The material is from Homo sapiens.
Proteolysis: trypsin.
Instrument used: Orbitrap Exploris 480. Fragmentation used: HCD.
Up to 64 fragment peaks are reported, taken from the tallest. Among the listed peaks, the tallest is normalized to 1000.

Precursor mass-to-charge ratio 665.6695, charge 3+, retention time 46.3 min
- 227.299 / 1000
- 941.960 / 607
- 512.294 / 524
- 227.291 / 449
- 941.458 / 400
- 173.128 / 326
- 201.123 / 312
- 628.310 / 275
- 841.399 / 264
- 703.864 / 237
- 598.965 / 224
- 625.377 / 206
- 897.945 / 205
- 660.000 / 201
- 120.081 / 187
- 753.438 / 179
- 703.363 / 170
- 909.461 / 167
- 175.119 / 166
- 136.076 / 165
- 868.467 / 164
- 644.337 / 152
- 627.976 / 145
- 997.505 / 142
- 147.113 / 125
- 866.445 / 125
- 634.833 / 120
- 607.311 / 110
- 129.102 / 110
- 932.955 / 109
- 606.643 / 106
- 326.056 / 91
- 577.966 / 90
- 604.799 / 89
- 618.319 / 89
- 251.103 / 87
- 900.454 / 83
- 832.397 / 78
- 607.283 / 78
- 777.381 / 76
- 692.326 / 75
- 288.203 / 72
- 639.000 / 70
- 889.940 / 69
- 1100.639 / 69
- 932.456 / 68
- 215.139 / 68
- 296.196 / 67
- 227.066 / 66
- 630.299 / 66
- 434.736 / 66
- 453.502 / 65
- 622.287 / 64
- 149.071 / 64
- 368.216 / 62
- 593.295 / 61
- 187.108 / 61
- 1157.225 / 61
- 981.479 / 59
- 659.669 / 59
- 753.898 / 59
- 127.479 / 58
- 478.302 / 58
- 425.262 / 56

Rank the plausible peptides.
ISIEM[Oxidation]HGTLEDQLSHLR
Chance of being right: 0.99

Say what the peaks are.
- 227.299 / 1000 n/a
- 941.960 / 607 y16(2+) iso1
- 512.294 / 524 y4
- 227.291 / 449 n/a
- 941.458 / 400 y16(2+)
- 173.128 / 326 a2
- 201.123 / 312 b2
- 628.310 / 275 y16(3+) iso1
- 841.399 / 264 y14(2+)
- 703.864 / 237 y12(2+) iso1
- 598.965 / 224 y15(3+)
- 625.377 / 206 y5
- 897.945 / 205 y15(2+)
- 660.000 / 201 p-NH3(3+)
- 120.081 / 187 n/a
- 753.438 / 179 y6
- 703.363 / 170 y12(2+)
- 909.461 / 167 y16-CH4SO(2+)
- 175.119 / 166 y1
- 136.076 / 165 n/a
- 868.467 / 164 y7
- 644.337 / 152 p-CH4SO(3+)
- 627.976 / 145 y16(3+)
- 997.505 / 142 y8
- 147.113 / 125 n/a
- 866.445 / 125 n/a
- 634.833 / 120 y11(2+)
- 607.311 / 110 n/a
- 129.102 / 110 n/a
- 932.955 / 109 y16-NH3(2+)
- 606.643 / 106 n/a
- 326.056 / 91 n/a
- 577.966 / 90 n/a
- 604.799 / 89 n/a
- 618.319 / 89 n/a
- 251.103 / 87 n/a
- 900.454 / 83 n/a
- 832.397 / 78 y14-H2O(2+)
- 607.283 / 78 n/a
- 777.381 / 76 n/a
- 692.326 / 75 n/a
- 288.203 / 72 y2
- 639.000 / 70 n/a
- 889.940 / 69 n/a
- 1100.639 / 69 n/a
- 932.456 / 68 y16-H2O(2+)
- 215.139 / 68 internal TL
- 296.196 / 67 b3-H2O
- 227.066 / 66 n/a
- 630.299 / 66 n/a
- 434.736 / 66 y7(2+)
- 453.502 / 65 n/a
- 622.287 / 64 n/a
- 149.071 / 64 n/a
- 368.216 / 62 y6-H2O(2+)
- 593.295 / 61 n/a
- 187.108 / 61 n/a
- 1157.225 / 61 n/a
- 981.479 / 59 n/a
- 659.669 / 59 p-H2O(3+)
- 753.898 / 59 n/a
- 127.479 / 58 n/a
- 478.302 / 58 n/a
- 425.262 / 56 y3